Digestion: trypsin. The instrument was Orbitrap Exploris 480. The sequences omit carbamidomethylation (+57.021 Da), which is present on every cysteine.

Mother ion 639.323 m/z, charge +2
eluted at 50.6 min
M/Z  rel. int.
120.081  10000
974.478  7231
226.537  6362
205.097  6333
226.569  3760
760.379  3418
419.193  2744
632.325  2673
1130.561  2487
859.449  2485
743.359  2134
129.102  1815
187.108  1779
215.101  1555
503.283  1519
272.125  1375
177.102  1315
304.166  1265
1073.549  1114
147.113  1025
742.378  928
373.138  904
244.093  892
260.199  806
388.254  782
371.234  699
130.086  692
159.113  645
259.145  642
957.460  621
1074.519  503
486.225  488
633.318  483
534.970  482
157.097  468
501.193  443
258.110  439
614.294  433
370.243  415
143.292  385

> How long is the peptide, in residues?
Peptide length = 11 residues.

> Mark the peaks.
{"y1": 147.11, "y2": 260.20, "y3": 388.25, "y4": 503.28, "y5": 632.33, "y6": 760.38, "y7": 859.45, "y8": 974.48, "y9": 1073.55, "y10": 1130.56, "b2": 205.10, "b3": 304.17, "b4": 419.19, "y1-H2O": 129.10, "y1-NH3": 130.09, "y3-H2O": 370.24, "y3-NH3": 371.23, "y6-H2O": 742.38, "y6-NH3": 743.36, "y8-NH3": 957.46, "a2": 177.10, "int. GV": 157.10, "int. VD-CO": 187.11, "int. VD": 215.10, "int. DQ": 244.09, "int. QE": 258.11, "int. GVD": 272.13, "int. QED": 373.14, "int. QEDQ": 501.19, "imm F": 120.08}

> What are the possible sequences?
FGVDVQEDQLK (confidence 0.99)

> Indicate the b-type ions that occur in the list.
b2, b3 and b4.

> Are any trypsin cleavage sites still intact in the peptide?
The peptide contains none.

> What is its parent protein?
NAD(P)-binding protein (DAEQUDRAFT_809135, A0A165SZM6, Daedalea quercina), residues 281 to 291; number of other genes with the same peptide: 1.